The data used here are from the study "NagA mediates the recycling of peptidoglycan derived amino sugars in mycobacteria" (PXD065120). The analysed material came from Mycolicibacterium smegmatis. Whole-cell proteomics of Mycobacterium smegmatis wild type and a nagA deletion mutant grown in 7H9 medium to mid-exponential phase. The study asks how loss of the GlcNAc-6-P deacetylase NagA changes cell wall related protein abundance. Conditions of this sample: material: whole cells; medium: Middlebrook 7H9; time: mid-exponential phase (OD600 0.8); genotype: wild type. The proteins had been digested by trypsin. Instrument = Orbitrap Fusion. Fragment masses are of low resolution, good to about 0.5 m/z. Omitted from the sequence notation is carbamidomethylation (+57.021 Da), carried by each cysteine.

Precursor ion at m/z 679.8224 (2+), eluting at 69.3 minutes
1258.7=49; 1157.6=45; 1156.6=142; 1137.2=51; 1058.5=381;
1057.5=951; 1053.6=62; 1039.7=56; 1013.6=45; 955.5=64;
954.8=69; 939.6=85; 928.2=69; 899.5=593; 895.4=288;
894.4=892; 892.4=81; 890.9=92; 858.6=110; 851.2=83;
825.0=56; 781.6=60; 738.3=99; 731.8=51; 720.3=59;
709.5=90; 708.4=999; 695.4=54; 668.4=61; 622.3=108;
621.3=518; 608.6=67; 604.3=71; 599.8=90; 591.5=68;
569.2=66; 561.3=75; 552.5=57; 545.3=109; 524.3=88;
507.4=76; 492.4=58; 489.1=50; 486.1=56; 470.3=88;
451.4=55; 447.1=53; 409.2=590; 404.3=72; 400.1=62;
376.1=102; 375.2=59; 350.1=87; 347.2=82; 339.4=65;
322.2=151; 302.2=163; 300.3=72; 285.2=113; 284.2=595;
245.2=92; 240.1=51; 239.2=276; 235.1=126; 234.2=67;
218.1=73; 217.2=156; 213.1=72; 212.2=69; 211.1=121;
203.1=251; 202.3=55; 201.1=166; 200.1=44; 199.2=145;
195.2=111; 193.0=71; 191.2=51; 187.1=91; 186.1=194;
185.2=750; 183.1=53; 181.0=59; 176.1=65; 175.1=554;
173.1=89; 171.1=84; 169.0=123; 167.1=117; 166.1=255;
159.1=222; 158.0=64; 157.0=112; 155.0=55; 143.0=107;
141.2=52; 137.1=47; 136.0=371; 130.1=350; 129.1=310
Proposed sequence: TTVYWSPDFSR, probability 99%
Mods: none
Explained intensity: 53%
Bond coverage: 7 of 10
Protein match: asparagine synthase (glutamine-hydrolyzing) (MSMEI_2532, I7FBU9)
Protein positions: 219-229
Organism: Mycolicibacterium smegmatis
Residues whose order the peaks leave open: F9-R11
Marked peaks: [(409.2, "y3 +FSR"), (524.3, "y4 +D"), (621.3, "y5 +P"), (708.4, "y6 +S"), (894.4, "y7 +W"), (1057.5, "y8 +Y"), (1156.6, "y9 +V"), (203.1, "b2 +TT"), (302.2, "b3 +V"), (738.3, "b6 +YWS"), (245.2, "y2-NH3"), (604.3, "y5-NH3"), (185.2, "b2-H2O"), (284.2, "b3-H2O"), (720.3, "b6-H2O"), (175.1, "y1 or a2"), (136.0, "Imm-Y"), (159.1, "Imm-W"), (622.3, "y5 isotope"), (709.5, "y6 isotope"), (895.4, "y7 isotope"), (1058.5, "y8 isotope"), (1157.6, "y9 isotope")]